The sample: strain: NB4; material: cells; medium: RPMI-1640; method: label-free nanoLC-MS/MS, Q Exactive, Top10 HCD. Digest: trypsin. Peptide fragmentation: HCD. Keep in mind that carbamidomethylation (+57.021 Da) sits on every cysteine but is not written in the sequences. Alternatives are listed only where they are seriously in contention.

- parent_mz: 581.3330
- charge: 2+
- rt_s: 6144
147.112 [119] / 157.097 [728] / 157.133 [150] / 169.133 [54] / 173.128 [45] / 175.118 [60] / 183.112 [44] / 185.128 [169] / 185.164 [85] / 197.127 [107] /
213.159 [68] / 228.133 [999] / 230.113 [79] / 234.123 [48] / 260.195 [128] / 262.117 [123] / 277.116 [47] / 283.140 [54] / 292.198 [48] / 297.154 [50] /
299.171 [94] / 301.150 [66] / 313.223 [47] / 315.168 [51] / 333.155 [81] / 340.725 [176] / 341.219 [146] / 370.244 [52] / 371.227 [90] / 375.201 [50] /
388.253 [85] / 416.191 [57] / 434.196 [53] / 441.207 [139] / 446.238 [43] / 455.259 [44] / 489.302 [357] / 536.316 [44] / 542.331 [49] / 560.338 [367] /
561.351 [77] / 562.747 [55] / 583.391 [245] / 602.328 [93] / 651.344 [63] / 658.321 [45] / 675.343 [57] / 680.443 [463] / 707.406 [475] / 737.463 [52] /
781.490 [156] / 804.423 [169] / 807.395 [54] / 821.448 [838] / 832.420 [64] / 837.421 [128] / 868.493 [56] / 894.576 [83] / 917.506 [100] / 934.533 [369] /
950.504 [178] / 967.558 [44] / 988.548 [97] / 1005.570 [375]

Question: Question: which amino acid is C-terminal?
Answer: Lysine (K)

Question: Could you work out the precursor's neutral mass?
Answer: 1160.651 Da, from (m/z − 1.00728) × 2.

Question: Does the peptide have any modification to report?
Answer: Yes, it is modified: carbamylation on the N-terminus.

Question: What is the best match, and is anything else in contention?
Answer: (carb)-LALNFATQIK (0.99)

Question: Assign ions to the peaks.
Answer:
  147.112 y_1+
  260.195 y_2+
  388.253 y_3+
  489.302 y_4+
  560.338 y_5+
  707.406 y_6+
  821.448 y_7+
  934.533 y_8+
  1005.570 y_9+
  157.097 b_1+
  228.133 b_2+
  341.219 b_3+
  455.259 b_4+
  602.328 b_5+
  370.244 y_3-H2O+
  371.227 y_3-NH3+
  542.331 y_5-H2O+
  804.423 y_7-NH3+
  917.506 y_8-NH3+
  988.548 y_9-NH3+
  313.223 a_3+
  157.133 internal AL-CO
  185.128 internal AL
  230.113 internal TQ
  234.123 internal NF-CO
  262.117 internal NF
  283.140 internal ATQ-H2O
  299.171 internal ALN
  301.150 internal ATQ
  333.155 internal NFA
  375.201 internal LNF
  446.238 internal ALNF

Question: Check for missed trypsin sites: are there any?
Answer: The peptide contains none.

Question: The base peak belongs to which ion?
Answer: The peak at m/z 228.133 comes from b_2+, that is, the first 2 residues (LA), charge 1+.

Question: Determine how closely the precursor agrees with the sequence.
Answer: -3.4 ppm, based on a calculated m/z of 581.3350.